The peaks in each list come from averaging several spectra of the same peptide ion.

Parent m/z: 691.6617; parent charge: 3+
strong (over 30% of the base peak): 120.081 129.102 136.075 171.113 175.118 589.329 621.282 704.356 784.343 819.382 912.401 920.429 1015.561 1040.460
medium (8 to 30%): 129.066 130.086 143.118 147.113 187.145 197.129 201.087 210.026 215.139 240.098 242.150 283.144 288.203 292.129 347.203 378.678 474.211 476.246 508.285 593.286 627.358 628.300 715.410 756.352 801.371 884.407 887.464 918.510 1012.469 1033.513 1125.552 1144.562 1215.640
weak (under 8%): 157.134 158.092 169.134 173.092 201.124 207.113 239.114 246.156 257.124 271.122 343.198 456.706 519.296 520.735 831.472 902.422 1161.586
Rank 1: MRGEFYQQLTN[Deamidated]DLETAR, confident, 99%
PTMs: deamidation on N11 | Molecular formula: C88H137N25O31S | Monoisotopic mass: 2071.9633 Da | Order not shown by the fragments: M1-E4
Identified fragments: {"y1 +R": 175.118, "y2 +A": 246.156, "y3 +T": 347.203, "y4 +E": 476.246, "y5 +L": 589.329, "y6 +D": 704.356, "y7 +N[Deamidated]": 819.382, "y8 +T": 920.429, "y9 +L": 1033.513, "b4": 474.211, "b5 +F": 621.282, "b6 +Y": 784.343, "b7 +Q": 912.401, "b7(2+)": 456.706, "b8 +Q": 1040.460, "b8(2+)": 520.735, "y1-17": 158.092, "y7-18": 801.371, "y8-18": 902.422, "y15-18(2+)": 884.407, "b2-17": 271.122, "a5": 593.286, "a6": 756.352, "a8": 1012.469, "int TA": 173.092, "int LT-28": 187.145, "int LT-18": 197.129, "int LT": 215.139, "int QL": 242.150, "int QQ": 257.124, "int YQ": 292.129, "int QLT": 343.198, "immonium F": 120.081, "immonium Y": 136.075}

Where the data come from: The sample derives from Escherichia coli. Ion dissociation was performed by HCD.